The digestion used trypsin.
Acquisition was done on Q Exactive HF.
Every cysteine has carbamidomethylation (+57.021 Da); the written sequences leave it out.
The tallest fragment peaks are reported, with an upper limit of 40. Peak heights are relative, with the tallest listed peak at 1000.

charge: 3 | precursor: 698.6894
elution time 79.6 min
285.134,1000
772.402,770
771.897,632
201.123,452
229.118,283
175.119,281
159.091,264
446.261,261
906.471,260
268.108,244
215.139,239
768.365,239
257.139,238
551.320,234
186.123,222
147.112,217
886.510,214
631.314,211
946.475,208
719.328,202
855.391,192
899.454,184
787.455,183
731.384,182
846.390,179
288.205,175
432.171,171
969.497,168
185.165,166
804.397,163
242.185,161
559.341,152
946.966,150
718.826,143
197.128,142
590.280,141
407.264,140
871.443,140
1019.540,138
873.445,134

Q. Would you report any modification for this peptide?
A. Yes, record oxidation on M3.

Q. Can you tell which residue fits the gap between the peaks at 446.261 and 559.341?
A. With a residue mass of 113.084, leucine or isoleucine (L/I) matches the gap of 113.080.

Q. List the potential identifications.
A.
1. FHM(ox)FTKEELQEVIKDIA [0.99]

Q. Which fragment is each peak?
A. 257.139: a2; 285.134: b2; 432.171: b3; 446.261: y4; 559.341: y5; 590.280: b9++; 718.826: b11++; 719.328: b11++ 13C; 768.365: b12++; 787.455: y7; 946.475: b15++

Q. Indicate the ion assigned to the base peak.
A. Ion b2 is the peak at m/z 285.134: the first 2 residues (FH), charge 1+.